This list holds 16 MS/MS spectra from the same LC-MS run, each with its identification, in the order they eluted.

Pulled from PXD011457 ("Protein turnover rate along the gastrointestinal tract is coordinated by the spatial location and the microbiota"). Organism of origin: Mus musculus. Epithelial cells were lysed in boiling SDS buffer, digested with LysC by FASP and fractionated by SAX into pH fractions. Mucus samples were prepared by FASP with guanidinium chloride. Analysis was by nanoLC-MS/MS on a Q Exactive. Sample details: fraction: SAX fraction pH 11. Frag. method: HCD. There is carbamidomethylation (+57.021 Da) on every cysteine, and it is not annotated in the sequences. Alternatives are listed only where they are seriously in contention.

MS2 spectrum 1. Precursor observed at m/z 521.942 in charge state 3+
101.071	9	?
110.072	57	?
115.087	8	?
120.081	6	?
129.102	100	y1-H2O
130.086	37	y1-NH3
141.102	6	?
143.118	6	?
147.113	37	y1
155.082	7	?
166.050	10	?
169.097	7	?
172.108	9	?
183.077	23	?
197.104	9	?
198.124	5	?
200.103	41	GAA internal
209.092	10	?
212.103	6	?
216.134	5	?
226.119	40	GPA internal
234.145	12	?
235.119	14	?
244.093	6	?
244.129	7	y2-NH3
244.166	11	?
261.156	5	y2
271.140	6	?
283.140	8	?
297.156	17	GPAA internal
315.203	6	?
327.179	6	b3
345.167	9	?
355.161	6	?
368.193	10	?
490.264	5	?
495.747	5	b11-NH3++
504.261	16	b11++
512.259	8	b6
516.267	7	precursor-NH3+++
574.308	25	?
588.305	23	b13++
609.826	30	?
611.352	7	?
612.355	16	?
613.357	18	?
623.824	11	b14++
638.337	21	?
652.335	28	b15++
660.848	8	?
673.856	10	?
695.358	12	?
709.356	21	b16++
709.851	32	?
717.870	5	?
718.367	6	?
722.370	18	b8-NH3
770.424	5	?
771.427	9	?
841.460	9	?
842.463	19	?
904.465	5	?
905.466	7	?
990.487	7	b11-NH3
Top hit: (ac)-AGRGGAARPNGPAAGNK
Chance of being right: 0.90
Alternative assignments: -

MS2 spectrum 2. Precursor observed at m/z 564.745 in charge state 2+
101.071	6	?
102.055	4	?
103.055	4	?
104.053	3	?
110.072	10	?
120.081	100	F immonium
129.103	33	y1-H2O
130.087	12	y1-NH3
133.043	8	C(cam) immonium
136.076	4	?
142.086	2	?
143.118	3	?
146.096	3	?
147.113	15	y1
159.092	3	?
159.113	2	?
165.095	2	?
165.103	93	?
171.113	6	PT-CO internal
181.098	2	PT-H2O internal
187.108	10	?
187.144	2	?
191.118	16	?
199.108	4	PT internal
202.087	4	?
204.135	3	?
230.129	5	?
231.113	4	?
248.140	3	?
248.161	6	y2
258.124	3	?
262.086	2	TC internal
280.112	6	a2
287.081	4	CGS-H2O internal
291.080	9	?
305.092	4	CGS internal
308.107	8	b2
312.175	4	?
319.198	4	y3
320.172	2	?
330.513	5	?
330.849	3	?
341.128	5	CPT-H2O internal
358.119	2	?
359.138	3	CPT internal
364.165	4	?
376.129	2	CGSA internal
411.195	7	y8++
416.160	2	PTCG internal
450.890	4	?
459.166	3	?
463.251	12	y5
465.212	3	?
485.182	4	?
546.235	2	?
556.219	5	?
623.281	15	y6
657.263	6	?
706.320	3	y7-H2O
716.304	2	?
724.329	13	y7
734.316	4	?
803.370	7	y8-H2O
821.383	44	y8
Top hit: FCPTCGSATK
Chance of being right: 0.99
Alternative assignments: -

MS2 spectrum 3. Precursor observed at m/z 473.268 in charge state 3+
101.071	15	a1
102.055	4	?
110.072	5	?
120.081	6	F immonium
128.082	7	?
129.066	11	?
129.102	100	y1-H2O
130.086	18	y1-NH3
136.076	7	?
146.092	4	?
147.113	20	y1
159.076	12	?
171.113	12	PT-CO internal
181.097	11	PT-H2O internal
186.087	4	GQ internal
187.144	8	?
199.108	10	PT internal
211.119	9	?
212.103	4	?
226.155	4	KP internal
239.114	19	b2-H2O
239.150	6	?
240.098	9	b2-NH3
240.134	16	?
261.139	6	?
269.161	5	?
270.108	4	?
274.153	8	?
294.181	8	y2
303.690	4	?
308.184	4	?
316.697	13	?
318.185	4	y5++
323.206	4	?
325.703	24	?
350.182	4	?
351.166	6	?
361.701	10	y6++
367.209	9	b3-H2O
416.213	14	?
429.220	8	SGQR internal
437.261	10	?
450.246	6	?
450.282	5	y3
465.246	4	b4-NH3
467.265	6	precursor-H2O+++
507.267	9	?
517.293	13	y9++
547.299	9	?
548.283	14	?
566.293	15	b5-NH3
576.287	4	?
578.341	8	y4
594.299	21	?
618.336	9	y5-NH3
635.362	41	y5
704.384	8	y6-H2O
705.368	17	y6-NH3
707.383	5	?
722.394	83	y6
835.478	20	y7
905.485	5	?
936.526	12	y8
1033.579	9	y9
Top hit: QQKPTLSGQRFK
Chance of being right: 0.99
Alternative assignments: -

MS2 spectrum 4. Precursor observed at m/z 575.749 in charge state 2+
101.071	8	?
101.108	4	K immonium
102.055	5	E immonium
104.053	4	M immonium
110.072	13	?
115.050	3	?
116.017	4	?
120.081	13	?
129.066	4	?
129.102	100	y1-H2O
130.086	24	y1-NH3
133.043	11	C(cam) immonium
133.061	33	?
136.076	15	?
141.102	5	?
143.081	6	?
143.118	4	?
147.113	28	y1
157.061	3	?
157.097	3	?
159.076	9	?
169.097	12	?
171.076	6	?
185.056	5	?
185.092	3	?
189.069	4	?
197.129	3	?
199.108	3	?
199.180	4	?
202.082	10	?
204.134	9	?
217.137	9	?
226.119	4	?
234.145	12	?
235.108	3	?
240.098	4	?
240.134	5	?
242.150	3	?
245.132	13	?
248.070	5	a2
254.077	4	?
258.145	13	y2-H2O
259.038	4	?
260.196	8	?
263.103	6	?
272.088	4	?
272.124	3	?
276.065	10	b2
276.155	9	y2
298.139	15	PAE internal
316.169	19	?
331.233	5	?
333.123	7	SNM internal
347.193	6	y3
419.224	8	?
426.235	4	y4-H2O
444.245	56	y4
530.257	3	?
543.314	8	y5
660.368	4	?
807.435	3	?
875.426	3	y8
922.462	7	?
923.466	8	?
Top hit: DCSNMVPAEK
Chance of being right: 0.99
Alternative assignments: -

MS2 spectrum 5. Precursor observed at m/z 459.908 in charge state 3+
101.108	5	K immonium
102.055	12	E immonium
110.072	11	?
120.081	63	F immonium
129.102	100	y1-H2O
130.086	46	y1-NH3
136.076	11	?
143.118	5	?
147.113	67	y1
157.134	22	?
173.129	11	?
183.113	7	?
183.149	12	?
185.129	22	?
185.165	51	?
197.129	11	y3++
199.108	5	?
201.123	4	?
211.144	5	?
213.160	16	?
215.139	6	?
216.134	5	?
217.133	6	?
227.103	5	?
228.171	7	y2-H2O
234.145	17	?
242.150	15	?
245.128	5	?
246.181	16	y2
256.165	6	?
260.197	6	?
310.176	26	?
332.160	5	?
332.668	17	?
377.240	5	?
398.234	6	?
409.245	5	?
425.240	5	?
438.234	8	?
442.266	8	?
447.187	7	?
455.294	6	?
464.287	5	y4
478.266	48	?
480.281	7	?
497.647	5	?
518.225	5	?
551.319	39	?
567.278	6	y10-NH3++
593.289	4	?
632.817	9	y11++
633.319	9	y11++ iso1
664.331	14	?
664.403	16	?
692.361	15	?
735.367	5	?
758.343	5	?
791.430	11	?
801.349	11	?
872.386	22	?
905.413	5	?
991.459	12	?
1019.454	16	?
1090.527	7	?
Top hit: INNRASEEAFVK
Chance of being right: 0.90
Alternative assignments: -

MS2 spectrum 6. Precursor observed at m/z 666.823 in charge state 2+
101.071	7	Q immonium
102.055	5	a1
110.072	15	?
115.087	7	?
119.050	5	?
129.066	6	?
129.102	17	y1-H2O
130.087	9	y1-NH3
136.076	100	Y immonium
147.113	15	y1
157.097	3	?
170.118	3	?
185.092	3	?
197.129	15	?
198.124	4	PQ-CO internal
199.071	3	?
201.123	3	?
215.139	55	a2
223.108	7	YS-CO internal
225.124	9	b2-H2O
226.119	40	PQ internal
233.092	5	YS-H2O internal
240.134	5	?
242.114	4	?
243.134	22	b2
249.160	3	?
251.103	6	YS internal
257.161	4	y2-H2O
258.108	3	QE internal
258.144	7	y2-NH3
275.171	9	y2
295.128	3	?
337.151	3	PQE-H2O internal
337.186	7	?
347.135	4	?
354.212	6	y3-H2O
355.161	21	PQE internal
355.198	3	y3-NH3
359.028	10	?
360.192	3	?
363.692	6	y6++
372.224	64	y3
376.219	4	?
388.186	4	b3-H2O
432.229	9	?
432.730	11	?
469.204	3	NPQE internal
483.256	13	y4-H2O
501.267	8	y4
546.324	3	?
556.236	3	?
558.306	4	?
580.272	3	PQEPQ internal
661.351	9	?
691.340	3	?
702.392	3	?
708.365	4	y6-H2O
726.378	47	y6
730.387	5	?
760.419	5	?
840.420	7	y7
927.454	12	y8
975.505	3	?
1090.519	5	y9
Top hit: ELYSNPQEPQK
Chance of being right: 0.99
Alternative assignments: -

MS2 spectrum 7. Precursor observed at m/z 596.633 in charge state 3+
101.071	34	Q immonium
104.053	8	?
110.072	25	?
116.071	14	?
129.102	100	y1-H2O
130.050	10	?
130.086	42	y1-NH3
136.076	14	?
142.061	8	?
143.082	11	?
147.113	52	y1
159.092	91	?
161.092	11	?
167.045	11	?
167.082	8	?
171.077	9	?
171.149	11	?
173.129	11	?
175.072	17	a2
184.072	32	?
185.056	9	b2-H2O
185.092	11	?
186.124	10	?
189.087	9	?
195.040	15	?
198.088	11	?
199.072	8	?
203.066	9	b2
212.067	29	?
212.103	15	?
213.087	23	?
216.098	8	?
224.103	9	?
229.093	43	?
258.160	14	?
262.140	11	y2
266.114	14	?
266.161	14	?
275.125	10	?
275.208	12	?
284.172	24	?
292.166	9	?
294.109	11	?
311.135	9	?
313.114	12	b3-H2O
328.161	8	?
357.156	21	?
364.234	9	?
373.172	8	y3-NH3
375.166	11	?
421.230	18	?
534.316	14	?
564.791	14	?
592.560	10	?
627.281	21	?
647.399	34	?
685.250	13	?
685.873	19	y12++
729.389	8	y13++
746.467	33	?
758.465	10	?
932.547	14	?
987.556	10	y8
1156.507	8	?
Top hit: DSQSPNTATQRIVQDK
Chance of being right: 0.90
Alternative assignments: -

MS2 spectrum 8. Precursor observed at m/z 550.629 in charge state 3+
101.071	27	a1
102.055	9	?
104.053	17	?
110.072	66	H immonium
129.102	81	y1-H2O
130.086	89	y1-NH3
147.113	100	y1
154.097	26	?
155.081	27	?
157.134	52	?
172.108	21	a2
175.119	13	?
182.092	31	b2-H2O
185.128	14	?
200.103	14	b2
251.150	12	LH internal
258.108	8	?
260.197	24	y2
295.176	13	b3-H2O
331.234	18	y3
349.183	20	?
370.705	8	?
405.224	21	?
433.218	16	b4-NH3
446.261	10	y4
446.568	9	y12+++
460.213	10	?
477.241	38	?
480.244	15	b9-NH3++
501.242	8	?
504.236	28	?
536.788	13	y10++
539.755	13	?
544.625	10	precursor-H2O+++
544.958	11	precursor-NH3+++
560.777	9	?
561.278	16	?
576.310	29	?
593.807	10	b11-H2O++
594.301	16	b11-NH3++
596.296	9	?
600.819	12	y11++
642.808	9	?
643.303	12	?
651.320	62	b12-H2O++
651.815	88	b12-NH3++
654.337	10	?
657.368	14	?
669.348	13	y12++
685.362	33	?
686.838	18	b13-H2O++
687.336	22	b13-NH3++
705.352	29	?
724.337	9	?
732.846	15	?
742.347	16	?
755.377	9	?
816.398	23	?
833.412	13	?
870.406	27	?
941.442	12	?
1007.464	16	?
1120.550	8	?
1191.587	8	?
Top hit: QALHQARGNLDDALK
Chance of being right: 0.99
Alternative assignments: -
Probable second peptide in the scan: ALSRQEMQEVQSSR/3 at m/z 550.27, with 175.119 (y1), 185.128 (b2), 349.183 (y3), 477.241 (y4), 576.310 (y5), 685.362 (b6), 705.352 (y6), 816.398 (b7), 833.412 (y7)

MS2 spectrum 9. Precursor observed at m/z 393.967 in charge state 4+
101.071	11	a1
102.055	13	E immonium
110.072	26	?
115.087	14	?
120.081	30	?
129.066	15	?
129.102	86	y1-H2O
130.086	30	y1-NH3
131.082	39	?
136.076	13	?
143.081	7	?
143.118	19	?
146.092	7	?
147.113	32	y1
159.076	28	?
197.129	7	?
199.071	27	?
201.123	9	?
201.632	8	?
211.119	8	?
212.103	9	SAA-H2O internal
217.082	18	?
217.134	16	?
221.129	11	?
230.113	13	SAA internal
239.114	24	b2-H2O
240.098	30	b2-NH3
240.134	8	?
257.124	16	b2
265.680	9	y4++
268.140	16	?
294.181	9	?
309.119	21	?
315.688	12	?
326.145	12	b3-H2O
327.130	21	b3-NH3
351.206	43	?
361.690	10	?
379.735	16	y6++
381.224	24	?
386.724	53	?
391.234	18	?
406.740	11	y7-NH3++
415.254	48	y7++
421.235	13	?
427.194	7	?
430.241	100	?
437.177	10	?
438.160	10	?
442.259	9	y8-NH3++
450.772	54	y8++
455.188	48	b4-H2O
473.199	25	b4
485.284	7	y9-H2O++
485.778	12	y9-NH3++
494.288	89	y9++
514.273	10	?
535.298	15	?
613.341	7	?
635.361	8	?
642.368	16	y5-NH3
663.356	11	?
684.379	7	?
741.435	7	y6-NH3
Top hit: QQSEISAAVERARK
Chance of being right: 0.99
Alternative assignments: -

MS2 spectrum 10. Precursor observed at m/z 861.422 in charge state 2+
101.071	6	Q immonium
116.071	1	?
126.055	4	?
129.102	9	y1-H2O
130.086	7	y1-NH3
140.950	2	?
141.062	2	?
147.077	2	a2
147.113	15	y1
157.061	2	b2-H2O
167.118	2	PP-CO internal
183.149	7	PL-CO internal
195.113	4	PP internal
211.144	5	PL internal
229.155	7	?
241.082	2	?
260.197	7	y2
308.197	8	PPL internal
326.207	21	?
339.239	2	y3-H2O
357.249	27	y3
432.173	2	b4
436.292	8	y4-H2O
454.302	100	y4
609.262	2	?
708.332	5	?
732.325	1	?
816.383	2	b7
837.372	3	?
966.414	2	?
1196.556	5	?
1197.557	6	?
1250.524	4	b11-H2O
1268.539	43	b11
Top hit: SSQEEVRSYSDPPLK
Chance of being right: 0.90
Alternative assignments: -

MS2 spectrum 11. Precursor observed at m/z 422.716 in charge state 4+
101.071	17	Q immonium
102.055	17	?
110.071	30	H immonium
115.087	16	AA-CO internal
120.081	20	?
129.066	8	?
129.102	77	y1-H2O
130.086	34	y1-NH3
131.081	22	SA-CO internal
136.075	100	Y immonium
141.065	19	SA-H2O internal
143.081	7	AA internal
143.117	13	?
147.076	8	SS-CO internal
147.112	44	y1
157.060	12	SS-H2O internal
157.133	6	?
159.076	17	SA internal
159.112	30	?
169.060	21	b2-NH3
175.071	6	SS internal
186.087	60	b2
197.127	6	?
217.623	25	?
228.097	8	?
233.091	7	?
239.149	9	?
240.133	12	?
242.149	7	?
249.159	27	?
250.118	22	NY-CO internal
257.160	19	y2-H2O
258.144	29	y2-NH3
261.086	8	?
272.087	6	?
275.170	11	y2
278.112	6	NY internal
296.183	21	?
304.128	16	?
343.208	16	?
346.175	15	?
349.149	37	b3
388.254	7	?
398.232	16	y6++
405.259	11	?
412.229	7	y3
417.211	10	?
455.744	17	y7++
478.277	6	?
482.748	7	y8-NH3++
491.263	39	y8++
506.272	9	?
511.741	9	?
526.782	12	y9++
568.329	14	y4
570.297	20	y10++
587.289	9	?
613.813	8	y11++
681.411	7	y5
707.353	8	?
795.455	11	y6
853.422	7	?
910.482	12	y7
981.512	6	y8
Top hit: ANYISSAADNIRHQK
Chance of being right: 0.90
Alternative assignments: -

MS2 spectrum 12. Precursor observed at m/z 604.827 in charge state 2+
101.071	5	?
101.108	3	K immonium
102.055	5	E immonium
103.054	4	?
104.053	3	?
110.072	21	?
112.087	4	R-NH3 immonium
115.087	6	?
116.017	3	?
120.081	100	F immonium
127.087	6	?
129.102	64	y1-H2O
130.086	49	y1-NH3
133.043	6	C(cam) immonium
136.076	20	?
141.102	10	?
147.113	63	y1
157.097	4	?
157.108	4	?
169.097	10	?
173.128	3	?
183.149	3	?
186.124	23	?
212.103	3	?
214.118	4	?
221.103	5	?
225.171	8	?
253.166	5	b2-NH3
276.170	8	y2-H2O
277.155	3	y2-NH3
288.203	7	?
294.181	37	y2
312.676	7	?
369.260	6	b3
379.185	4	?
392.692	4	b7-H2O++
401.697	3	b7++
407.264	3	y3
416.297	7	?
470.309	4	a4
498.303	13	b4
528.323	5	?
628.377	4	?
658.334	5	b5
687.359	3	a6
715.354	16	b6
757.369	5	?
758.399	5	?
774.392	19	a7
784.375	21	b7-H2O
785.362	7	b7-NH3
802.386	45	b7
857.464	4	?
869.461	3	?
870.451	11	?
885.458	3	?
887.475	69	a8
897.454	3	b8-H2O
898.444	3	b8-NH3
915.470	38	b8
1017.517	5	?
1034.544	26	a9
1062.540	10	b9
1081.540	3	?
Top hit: RLVECGSLFK
Chance of being right: 0.99
Alternative assignments: -

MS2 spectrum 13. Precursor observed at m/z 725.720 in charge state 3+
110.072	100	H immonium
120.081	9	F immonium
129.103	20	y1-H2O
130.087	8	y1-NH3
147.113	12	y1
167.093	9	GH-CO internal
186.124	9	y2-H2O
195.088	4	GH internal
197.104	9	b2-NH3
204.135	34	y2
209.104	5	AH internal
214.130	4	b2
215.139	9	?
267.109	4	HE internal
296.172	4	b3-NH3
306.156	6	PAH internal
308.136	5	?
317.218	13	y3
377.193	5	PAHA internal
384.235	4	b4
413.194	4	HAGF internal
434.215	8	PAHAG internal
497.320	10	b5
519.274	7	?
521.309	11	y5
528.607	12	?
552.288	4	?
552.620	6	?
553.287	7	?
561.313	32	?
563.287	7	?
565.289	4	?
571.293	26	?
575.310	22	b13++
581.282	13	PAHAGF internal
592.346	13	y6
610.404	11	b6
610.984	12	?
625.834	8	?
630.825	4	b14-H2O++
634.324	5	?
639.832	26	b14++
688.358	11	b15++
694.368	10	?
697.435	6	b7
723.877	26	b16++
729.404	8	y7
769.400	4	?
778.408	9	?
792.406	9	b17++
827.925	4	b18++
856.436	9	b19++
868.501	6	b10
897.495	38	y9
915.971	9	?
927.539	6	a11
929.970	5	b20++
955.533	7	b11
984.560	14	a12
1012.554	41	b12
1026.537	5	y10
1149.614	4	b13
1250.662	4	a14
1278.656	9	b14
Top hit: GRVALLSGGGSGHEPAHAGFIGK
Chance of being right: 0.99
Alternative assignments: -

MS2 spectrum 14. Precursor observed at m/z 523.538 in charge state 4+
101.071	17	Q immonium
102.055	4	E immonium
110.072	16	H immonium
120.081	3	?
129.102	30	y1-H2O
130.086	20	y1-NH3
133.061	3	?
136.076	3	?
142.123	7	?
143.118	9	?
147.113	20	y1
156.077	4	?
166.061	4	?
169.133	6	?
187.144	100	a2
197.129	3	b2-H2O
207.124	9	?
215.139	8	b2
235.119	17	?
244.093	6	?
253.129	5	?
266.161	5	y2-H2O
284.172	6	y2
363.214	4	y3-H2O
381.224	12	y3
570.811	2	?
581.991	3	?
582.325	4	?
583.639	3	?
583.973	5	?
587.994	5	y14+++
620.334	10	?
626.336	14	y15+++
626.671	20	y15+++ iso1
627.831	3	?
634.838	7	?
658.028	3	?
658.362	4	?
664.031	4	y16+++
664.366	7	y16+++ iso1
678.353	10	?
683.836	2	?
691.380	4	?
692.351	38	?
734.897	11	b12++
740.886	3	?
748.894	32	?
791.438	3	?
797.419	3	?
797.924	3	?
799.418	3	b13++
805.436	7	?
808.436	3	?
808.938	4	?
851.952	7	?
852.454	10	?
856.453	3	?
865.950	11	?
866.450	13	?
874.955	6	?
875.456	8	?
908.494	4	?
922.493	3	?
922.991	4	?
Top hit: TLDQIRTIERNQEIPHK
Chance of being right: 0.99
Alternative assignments: -

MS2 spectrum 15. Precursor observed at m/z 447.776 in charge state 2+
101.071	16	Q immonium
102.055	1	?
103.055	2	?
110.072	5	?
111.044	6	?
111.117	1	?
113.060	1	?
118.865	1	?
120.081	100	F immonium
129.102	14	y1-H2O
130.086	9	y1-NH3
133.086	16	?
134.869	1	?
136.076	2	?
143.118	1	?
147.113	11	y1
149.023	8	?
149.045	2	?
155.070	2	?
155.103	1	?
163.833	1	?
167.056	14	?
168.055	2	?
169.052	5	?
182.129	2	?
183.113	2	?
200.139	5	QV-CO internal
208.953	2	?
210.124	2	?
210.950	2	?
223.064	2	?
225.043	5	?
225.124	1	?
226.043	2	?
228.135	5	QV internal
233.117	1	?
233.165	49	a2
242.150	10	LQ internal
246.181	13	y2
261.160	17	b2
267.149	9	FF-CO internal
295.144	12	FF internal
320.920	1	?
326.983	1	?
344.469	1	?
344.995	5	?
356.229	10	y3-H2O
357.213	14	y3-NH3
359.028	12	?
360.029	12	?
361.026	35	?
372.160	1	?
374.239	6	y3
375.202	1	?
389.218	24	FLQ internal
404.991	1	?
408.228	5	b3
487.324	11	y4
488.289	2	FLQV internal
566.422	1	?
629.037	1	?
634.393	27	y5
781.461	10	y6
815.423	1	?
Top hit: LFFLQVK
Chance of being right: 0.99
Alternative assignments: -

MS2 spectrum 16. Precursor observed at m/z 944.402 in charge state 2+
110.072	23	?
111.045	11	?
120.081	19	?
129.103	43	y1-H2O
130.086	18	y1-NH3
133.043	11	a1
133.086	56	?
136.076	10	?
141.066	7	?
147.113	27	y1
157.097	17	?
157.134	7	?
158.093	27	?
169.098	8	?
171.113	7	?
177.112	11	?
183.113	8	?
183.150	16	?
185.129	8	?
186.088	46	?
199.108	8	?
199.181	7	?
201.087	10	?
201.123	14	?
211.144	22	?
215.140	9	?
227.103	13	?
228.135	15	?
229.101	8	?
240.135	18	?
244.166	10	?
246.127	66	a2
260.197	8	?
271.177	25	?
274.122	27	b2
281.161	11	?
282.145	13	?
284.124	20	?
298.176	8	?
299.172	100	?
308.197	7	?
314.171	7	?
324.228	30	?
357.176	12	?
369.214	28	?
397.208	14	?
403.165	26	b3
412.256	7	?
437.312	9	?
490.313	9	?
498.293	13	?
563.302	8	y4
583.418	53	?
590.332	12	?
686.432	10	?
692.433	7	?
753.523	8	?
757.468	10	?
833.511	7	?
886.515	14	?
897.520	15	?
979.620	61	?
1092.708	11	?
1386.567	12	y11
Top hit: CIEVCCGSVMEMREK
Chance of being right: 0.90
Alternative assignments: -